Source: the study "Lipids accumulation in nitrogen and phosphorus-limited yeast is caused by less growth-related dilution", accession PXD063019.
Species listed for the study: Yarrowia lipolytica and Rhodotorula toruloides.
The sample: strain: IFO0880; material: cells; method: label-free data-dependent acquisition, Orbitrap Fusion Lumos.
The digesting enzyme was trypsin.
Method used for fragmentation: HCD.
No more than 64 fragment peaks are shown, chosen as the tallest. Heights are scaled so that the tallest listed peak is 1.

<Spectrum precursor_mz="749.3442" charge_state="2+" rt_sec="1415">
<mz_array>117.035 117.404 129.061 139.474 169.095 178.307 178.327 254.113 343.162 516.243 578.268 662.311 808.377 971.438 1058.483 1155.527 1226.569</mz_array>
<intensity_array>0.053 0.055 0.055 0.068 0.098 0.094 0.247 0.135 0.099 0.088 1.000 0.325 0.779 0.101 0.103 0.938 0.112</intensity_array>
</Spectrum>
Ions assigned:
808.377,y8
971.438,y9
1058.483,y10
1155.527,y11
578.268,y11++
1226.569,y12
662.311,y13++
343.162,b4
254.113,b3-H2O
169.095,PA internal
516.243,PAPSY internal
Peptide matches:
  SSPAPSYPSSSTSSR [90%]
Mods: none; Error: -0.3 ppm; Matched intensity: 87%; Bond coverage: 6 of 14; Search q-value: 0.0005; Source protein: Copper transport protein (FGENESH: predicted gene_6.305, A0A0K3CG18); Location: 130-144; Observed mass: 1496.674 Da